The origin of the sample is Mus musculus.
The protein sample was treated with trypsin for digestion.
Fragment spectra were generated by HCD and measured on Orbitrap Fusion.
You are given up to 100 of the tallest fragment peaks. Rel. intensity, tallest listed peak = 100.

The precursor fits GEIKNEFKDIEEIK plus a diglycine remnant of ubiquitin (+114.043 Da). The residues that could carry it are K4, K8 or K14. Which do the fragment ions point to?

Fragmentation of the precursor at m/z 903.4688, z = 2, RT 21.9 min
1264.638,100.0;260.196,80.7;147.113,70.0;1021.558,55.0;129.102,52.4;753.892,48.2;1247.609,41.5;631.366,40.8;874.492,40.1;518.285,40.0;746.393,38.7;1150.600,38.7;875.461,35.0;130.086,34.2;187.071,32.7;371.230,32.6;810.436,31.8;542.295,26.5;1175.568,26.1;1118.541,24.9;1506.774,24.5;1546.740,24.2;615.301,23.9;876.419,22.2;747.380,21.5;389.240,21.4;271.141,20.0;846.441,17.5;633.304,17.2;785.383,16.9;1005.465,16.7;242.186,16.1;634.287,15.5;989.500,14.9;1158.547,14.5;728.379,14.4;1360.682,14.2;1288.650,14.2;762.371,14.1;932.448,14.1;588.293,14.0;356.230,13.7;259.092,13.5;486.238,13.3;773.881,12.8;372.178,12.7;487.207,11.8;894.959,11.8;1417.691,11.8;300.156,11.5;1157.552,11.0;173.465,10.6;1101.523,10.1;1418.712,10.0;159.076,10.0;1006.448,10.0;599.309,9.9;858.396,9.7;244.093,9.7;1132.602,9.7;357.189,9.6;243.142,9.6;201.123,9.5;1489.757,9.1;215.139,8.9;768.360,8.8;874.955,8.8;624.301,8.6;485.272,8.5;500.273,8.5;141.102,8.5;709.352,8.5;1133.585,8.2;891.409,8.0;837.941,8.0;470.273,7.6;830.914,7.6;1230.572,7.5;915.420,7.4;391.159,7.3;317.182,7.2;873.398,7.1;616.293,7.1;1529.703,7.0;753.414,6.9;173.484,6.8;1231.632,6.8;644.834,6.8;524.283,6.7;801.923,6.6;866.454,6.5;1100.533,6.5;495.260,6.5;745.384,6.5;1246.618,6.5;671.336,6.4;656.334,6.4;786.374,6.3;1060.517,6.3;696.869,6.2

GEIK[+114.0429]NEFKDIEEIK, modified at K4. On the basis of y7+ at 874.492, y8+ at 1021.558 and y9+ at 1150.600, the site that fits is K4, not K8. K4 accounts for y1+ at 147.113, y2+ at 260.196 and y8+ at 1021.558, which K14 cannot do.

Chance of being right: 0.99
Annotation:
129.10: y1-H2O+
130.09: y1-NH3+
147.11: y1+
159.08: a2+
187.07: b2+
242.19: y2-H2O+
244.09: NE internal
259.09: EE internal
260.20: y2+
300.16: b3+
356.23: IK[+114.0429] internal
357.19: K[+114.0429]N internal
371.23: y3-H2O+
372.18: IEE internal
389.24: y3+
391.16: NEF internal
470.27: IK[+114.0429]N internal
485.27: EIK[+114.0429] internal
487.21: DIEE internal
500.27: y4-H2O+
518.29: y4+
524.28: b4-H2O+
542.30: b4+
588.29: b9++
631.37: y5+
633.30: K[+114.0429]NEF internal
644.83: b10++
656.33: b5+
709.35: b11++
728.38: y6-H2O+
745.38: y11-NH3++
746.39: y6+
753.89: y11++
768.36: b6-NH3+
773.88: b12++
785.38: b6+
801.92: y12-NH3++
810.44: y12++
866.45: y13-NH3++
874.49: y7+
874.96: y13++
894.96: p-NH3++
915.42: b7-NH3+
932.45: b7+
1021.56: y8+
1132.60: y9-H2O+
1133.59: y9-NH3+
1150.60: y9+
1157.55: b9-H2O+
1158.55: b9-NH3+
1175.57: b9+
1246.62: y10-H2O+
1247.61: y10-NH3+
1264.64: y10+
1288.65: b10+
1417.69: b11+
1489.76: y11-NH3+
1506.77: y11+
1529.70: b12-NH3+
1546.74: b12+